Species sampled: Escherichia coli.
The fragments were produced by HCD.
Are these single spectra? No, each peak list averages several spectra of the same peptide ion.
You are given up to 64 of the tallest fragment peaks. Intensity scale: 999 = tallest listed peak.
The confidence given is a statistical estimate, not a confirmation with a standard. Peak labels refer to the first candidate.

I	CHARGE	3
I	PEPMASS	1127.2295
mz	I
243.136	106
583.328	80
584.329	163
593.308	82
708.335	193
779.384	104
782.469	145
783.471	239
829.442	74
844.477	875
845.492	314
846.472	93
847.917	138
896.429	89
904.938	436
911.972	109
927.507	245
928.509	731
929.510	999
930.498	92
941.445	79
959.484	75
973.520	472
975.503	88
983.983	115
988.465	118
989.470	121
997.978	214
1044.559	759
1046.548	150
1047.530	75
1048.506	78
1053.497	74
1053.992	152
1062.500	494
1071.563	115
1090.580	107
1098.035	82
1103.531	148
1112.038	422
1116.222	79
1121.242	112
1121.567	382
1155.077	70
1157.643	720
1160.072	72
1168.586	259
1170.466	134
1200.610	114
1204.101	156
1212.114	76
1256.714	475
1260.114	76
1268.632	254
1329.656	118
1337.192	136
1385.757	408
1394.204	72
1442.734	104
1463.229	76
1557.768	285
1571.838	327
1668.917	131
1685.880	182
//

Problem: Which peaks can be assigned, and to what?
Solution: 844.477 [y7]; 973.520 [y8]; 1044.559 [y9]; 1157.643 [y10]; 1256.714 [y11]; 1385.757 [y12]; 1571.838 [y13]; 1685.880 [y14]; 911.972 [y15^2+]; 1155.077 [y19^2+]; 1394.204 [y23^2+]; 243.136 [b2]; 593.308 [b5]; 708.335 [b6]; 1071.563 [b9]; 1200.610 [b10]; 1329.656 [b11]; 1442.734 [b12]; 1557.768 [b13]; 779.384 [b13^2+]; 847.917 [b14^2+]; 904.938 [b15^2+]; 997.978 [b16^2+]; 1062.500 [b17^2+]; 1112.038 [b18^2+]; 1168.586 [b19^2+]; 1204.101 [b20^2+]; 896.429 [b15-17^2+]; 989.470 [b16-17^2+]; 1053.497 [b17-18^2+]; 1053.992 [b17-17^2+]; 1103.531 [b18-17^2+]; 1160.072 [b19-17^2+]; 1260.114 [b21-17^2+]; 1121.242 [p-18^3+]; 1121.567 [p-17^3+]; 845.492 [y7 iso1]

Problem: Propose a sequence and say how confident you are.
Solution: LEVNHDHLLEELDHNWEVLAEPIQTVMR (0.99)